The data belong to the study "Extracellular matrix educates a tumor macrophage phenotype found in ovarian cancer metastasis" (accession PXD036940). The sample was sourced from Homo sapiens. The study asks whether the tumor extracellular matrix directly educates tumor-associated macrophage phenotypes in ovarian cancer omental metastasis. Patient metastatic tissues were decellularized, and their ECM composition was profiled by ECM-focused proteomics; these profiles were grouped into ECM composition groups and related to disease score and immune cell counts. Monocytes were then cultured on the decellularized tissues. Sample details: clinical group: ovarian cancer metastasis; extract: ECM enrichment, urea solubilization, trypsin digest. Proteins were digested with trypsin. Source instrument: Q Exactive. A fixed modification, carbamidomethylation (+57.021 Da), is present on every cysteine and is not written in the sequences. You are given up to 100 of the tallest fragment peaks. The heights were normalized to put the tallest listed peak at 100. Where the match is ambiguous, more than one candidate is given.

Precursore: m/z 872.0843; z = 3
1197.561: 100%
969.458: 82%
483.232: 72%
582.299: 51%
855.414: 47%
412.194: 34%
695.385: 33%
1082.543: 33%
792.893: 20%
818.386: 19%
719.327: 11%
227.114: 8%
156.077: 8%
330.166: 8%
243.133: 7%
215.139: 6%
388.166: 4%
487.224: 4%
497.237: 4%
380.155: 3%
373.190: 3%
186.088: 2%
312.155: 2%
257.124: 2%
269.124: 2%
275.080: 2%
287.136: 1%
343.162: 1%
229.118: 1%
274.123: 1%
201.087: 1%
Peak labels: 156.077 -> y(1); 227.114 -> y(2); 412.194 -> y(4); 483.232 -> y(5); 582.299 -> y(6); 695.385 -> y(7); 855.414 -> y(8); 969.458 -> y(9); 1082.543 -> y(10); 1197.561 -> y(11); 243.133 -> b(2); 330.166 -> b(3); 719.327 -> b(7); 818.386 -> b(8); 312.155 -> b(3)-H2O; 215.139 -> a(2); 186.088 -> internal GQ; 201.087 -> internal AE; 229.118 -> internal LD; 257.124 -> internal AGQ; 269.124 -> internal GQT-H2O; 274.123 -> internal CL; 275.080 -> internal NC; 287.136 -> internal GQT; 343.162 -> internal DLN; 373.190 -> internal CLV; 388.166 -> internal LNC
Candidates:
1. IESSSSQVAEGQTLDLNCLVAGQAH: almost certain
Modifications: only the fixed ones; Elemental formula: C107H176N32O42S; Intensity explained: 95%; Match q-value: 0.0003; Protein: Basement membrane-specific heparan sulfate proteoglycan core protein (HSPG2, P98160); Position in protein: 2441-2465; Species: Homo sapiens; Cleavage: one end was not made by the enzyme; Order not shown by the fragments: I1-E2, S4-Q7, A9-L14, G22-Q23